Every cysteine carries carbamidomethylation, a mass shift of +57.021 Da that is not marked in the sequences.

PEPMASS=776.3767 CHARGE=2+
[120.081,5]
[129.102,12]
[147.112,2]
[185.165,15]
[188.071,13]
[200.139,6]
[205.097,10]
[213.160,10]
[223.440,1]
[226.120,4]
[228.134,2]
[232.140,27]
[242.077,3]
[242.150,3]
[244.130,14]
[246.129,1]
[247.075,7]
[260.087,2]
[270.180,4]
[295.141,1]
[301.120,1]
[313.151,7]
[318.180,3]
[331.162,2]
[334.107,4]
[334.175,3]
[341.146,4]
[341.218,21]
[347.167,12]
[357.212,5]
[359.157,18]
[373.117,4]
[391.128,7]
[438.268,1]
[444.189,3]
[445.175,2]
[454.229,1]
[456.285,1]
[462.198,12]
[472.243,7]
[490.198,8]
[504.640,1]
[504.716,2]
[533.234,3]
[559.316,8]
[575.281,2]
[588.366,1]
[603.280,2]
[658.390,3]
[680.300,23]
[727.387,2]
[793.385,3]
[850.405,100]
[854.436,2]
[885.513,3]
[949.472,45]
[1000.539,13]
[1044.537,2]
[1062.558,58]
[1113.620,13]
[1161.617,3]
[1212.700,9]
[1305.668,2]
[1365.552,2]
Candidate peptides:
1) MDSGVLVGIFADDGR, probability 99%
Elemental formula: C66H106N18O23S | Mass error: -0.7 ppm | Backbone bonds with an ion: 12 of 14 | Protein's organism: Nitrososphaera viennensis | Precursor neutral mass: 1550.739 Da | Stretches of unproven order: M1-D2, G14-R15
Annotated peaks:
120.081	Imm-F
185.165	int(VL-CO)
213.160	int(VL)
226.120	int(SGV-H2O)
232.140	y2
242.077	int(DSG-H2O)
244.130	int(SGV)
247.075	b2
260.087	int(DSG)
270.180	int(GVL)
318.180	int(GIF)
334.107	b3
347.167	y3
357.212	int(SGVL)
359.157	int(DSGV)
373.117	b4-H2O
391.128	b4
444.189	y4-H2O
462.198	y4
490.198	b5
533.234	y5
603.280	b6
680.300	y6
793.385	y7
850.405	y8
854.436	b9-H2O
949.472	y9
1044.537	y10-H2O
1062.558	y10
1161.617	y11
1305.668	y13

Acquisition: In terms of species, the sample is from Nitrososphaera viennensis EN76. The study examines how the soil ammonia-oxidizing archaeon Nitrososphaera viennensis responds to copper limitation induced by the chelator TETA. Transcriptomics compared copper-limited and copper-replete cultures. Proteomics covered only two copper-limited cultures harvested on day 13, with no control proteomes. Sample details: strain: EN76; material: cells; treatment: copper limitation (TETA chelator); time: 13 days; extract: TRIzol protein extract. Peptides were generated by digestion with trypsin. Which instrument? Q Exactive Plus. Fragments with a clear isotope pattern were recalculated as singly charged ions.